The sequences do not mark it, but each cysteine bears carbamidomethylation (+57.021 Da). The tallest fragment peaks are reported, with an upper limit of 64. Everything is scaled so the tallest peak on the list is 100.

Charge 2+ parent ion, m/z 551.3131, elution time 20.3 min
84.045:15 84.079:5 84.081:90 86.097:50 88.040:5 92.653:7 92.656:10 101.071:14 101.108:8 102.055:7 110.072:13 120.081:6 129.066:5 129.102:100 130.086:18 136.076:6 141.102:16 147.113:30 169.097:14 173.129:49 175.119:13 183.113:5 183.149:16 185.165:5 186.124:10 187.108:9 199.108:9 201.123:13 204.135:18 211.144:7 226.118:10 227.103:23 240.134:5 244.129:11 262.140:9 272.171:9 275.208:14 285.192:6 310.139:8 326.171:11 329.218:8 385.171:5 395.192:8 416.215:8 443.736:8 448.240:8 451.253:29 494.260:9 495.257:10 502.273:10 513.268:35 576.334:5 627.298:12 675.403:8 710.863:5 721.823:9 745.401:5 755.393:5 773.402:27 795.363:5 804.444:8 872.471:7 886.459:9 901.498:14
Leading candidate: no peptide assigned
Neutral mass: 1100.612 Da

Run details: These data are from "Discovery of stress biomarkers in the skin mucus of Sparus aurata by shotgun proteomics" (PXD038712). The biological material was derived from Sparus aurata. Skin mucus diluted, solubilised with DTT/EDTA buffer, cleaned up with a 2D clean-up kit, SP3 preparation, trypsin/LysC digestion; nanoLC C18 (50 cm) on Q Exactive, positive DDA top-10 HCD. Recorded for this sample: material: skin mucus; treatment: hypoxia. Protein digestion was performed with trypsin. Spectrometer: Q Exactive.